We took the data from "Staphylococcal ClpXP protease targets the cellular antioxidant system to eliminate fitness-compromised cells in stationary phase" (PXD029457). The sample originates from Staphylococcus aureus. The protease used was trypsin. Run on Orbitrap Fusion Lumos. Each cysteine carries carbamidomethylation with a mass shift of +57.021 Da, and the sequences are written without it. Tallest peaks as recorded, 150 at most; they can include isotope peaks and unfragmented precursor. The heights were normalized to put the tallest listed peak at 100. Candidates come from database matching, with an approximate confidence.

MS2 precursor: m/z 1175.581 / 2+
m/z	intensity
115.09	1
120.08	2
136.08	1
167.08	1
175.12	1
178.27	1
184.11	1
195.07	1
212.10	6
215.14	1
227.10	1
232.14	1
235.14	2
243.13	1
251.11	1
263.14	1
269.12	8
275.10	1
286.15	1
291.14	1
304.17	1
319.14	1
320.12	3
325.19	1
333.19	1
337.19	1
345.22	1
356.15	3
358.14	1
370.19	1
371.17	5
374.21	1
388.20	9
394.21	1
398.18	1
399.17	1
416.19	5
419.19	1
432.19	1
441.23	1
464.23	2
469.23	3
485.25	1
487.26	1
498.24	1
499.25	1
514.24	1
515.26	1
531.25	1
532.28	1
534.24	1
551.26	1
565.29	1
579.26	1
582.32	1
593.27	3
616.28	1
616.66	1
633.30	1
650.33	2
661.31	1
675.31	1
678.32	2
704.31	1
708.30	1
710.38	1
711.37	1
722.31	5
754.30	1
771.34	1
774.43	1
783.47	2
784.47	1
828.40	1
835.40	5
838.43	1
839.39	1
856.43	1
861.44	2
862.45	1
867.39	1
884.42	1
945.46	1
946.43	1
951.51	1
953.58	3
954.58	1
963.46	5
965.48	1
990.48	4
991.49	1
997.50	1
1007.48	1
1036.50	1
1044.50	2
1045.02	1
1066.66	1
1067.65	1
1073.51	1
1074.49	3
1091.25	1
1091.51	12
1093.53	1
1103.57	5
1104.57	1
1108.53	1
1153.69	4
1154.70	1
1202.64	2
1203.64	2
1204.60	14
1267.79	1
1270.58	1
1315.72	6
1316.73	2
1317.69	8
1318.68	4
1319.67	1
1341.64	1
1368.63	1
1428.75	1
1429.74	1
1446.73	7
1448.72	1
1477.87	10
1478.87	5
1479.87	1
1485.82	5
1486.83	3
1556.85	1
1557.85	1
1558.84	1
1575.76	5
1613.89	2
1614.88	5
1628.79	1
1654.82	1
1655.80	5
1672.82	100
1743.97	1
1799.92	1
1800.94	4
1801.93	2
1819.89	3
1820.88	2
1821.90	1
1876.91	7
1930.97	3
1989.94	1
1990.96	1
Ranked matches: {"VYPNGFPEELIQQIEEMTGR": "90%"}
PTMs: none
Elemental formula: C104H160N26O34S
Bond coverage: 17 of 19
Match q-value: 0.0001
Protein: Phosphopentomutase (deoB, P63925)
Residues: 103-122
Protein's organism: Staphylococcus aureus
Ion assignments: 175.12 is y_1+; 232.14 is y_2+; 333.19 is y_3+; 464.23 is y_4+; 593.27 is y_5+; 722.31 is y_6+; 835.40 is y_7+; 963.46 is y_8+; 1091.51 is y_9+; 1204.60 is y_10+; 1317.69 is y_11+; 1446.73 is y_12+; 1575.76 is y_13+; 1672.82 is y_14+; 1819.89 is y_15+; 1876.91 is y_16+; 1044.50 is y_18++; 263.14 is b_2+; 531.25 is b_5+; 678.32 is b_6+; 704.31 is y_6-H2O+; 945.46 is y_8-H2O+; 946.43 is y_8-NH3+; 1073.51 is y_9-H2O+; 1074.49 is y_9-NH3+; 650.33 is y_11-H2O++; 1654.82 is y_14-H2O+; 1655.80 is y_14-NH3+; 828.40 is y_14-NH3++; 514.24 is b_5-NH3+; 235.14 is a_2+; 184.11 is internal PN-CO; 212.10 is internal PN; 215.14 is internal EL-CO; 227.10 is internal PE; 243.13 is internal EL; 269.12 is internal PNG; 319.14 is internal NGF; 356.15 is internal PEE; 416.19 is internal PNGF; 432.19 is internal YPNG; 469.23 is internal PEEL; 582.32 is internal PEELI; 710.38 is internal PEELIQ; 120.08 is Imm-F; 136.08 is Imm-Y; 1820.88 is y_15+ isotope; 1821.90 is y_15+ 2nd isotope